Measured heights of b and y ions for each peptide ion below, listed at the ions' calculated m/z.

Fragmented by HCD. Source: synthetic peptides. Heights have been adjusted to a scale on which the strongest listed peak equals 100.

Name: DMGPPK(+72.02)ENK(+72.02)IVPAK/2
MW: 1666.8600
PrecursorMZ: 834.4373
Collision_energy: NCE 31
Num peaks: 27
147.113 23 y1
218.150 15 y2
247.075 8 b2
304.096 5 b3
315.203 100 y3
401.149 2 b4
414.271 21 y4
471.205 2 b8++
498.202 2 b5
527.355 2 y5
571.263 1 b9++
634.366 11 y10++
682.893 43 y11++
698.318 3 b6
711.404 11 y12++
727.471 4 y6
827.360 2 b7
841.514 4 y7
941.403 1 b8
970.557 6 y8
1141.519 4 b9
1170.673 2 y9
1254.604 2 b10
1267.726 19 y10
1353.672 1 b11
1364.778 2 y11
1421.800 3 y12

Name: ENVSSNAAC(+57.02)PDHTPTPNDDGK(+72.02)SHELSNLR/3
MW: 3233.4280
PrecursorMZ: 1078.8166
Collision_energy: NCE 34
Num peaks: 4
175.119 62 y1
244.093 100 b2
955.496 100 y8
1212.633 76 y10

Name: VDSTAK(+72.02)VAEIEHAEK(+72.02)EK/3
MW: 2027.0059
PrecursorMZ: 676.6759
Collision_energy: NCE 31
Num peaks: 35
147.113 22 y1
215.103 100 b2
276.155 10 y2
302.135 14 b3
403.182 2 b4
407.209 12 y6++
471.730 2 y7++
474.219 3 b5
476.271 24 y3
528.272 9 y8++
592.793 8 y9++
605.314 11 y4
628.312 45 y10++
674.336 8 b6
676.351 81 y5
677.846 68 y11++
773.404 1 b7
777.904 47 y12++
813.410 61 y6
813.423 61 y13++
844.441 1 b8
863.947 13 y14++
907.463 34 y15++
942.453 35 y7
964.976 24 y16++
1055.537 18 y8
1086.568 1 b10
1184.579 23 y9
1215.610 1 b11
1255.616 50 y10
1352.669 1 b12
1354.685 24 y11
1423.706 1 b13
1554.801 3 y12
1625.838 1 y13